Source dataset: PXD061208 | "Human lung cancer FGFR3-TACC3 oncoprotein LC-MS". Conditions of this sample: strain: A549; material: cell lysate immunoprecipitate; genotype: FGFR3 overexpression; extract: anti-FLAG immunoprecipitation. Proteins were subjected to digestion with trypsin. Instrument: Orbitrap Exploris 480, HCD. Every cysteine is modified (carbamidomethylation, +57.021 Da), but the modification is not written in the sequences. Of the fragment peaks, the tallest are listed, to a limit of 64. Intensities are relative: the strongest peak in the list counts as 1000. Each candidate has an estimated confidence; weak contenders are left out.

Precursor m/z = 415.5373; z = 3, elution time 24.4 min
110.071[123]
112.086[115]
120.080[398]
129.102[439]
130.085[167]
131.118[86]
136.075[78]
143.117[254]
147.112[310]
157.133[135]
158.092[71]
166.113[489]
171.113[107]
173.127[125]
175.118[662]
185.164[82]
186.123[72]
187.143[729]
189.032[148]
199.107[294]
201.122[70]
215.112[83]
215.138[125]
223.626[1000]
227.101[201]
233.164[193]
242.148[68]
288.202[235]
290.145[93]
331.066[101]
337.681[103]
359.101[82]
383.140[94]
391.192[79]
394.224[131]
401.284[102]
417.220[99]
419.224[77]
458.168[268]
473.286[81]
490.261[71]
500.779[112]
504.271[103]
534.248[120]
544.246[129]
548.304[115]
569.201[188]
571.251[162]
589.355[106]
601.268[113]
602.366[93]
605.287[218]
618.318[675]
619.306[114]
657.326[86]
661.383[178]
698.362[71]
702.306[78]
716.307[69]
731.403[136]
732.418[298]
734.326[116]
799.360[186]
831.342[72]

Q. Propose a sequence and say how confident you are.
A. M(+15.99)D(-18.01)NVLIDDRR
ID confidence: probable

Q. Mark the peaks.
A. Imm-R-NH3 (112.086); y1-NH3 (158.092); y2++ (166.113); y1 (175.118); y3-NH3++ (215.112); y3++ (223.626); y5++ (337.681); b3 (359.101); y6++ (394.224); b4 (458.168); y8++ (500.779); y4-NH3 (544.246); b5 (571.251); y5-NH3 (657.326); b7 (799.360)

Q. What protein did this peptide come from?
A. Peptidyl-prolyl cis-trans isomerase-like 4 (PPIL4, Q8WUA2), residues 301 to 310.